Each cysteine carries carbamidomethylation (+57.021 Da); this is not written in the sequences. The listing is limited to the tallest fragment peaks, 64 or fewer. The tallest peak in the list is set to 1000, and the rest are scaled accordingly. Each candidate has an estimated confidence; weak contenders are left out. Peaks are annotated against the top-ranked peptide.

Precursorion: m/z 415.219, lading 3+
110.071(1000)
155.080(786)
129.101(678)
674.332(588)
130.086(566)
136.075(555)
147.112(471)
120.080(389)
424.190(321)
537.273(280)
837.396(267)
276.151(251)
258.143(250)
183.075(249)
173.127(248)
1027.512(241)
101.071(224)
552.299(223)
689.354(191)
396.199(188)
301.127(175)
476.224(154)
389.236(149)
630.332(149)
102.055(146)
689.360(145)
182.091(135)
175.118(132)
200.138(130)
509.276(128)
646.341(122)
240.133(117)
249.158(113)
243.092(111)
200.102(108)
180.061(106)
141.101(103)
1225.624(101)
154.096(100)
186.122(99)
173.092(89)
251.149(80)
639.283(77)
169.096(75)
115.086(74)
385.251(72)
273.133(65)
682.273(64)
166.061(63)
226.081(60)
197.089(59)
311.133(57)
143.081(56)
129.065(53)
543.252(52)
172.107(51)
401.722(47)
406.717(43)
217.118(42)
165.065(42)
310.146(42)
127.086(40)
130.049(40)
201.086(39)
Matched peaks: 147.112 [y1]; 276.151 [y2]; 389.236 [y3]; 552.299 [y4]; 689.360 [y5]; 401.722 [y6^2]; 200.102 [b2]; 129.101 [y1-H2O]; 130.086 [y1-NH3]; 258.143 [y2-H2O]; 1027.512 [y8-NH3]; 182.091 [b2-H2O]; 183.075 [b2-NH3]; 310.146 [b3-H2O]; 311.133 [b3-NH3]; 424.190 [b4-H2O]; 537.273 [b5-H2O]; 674.332 [b6-H2O]; 837.396 [b7-H2O]; 101.071 [a1]; 172.107 [a2]; 251.149 [int(IH)]; 273.133 [int(HY-CO)]; 301.127 [int(HY)]; 543.252 [int(HYLE)]; 102.055 [immonium E]; 110.071 [immonium H]; 136.075 [immonium Y]
Peptide call: QAQNIHYLEK, 99%
PTMs: none
Formula: C55H86N16O17
Monoisotopic mass: 1242.6357 Da
Explained intensity: 62%
Backbone bonds with an ion: 7 of 9
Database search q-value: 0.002

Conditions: Cleaved with trypsin. Instrument = Q Exactive. Note that fragments of known charge are reported as if singly charged.